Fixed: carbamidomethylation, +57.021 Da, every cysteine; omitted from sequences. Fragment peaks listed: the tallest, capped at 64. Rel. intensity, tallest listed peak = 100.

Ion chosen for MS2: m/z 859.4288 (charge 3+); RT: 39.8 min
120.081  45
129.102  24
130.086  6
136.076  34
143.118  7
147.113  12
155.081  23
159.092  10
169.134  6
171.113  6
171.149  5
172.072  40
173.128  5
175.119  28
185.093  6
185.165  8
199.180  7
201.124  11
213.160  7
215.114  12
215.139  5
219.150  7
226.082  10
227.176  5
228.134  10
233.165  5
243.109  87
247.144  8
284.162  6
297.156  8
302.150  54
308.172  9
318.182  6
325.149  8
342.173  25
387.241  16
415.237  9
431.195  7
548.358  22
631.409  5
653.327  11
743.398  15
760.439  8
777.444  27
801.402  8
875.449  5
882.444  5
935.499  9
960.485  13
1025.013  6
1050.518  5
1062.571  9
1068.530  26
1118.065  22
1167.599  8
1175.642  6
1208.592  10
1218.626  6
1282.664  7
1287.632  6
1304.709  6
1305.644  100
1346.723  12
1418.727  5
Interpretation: NGAVVSEGVYDSVYYGRPDLLFR
Match confidence: confident
Error: -2.4 ppm
Intensity explained: 48%
Bond coverage: 11 of 22
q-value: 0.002
Peaks accounted for:
175.119 y1+
548.358 y4+
760.439 y6+
743.398 y12++
882.444 y14++
960.485 y16++
1025.013 y17++
1068.530 y18++
1118.065 y19++
1167.599 y20++
172.072 b2+
243.109 b3+
342.173 b4+
1282.664 y10-NH3+
226.082 b3-NH3+
325.149 b4-NH3+
215.114 a3+
143.118 AV-CO internal
171.113 AV internal
199.180 LL-CO internal
227.176 LL internal
228.134 GAV internal
120.081 immonium F
136.076 immonium Y

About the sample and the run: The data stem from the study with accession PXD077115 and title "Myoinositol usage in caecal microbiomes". Species sampled: Gallus gallus. Sample details: material: enrichment culture cell pellet from caecal digesta; treatment: 13C-labelled myo-inositol, 1 mM; dose: 1 mM; time: 8 hour incubation; medium: anaerobic minimal medium, 39 °C. Digestion of the proteins employed trypsin. Spectra from Q Exactive HF, fragmentation method HCD.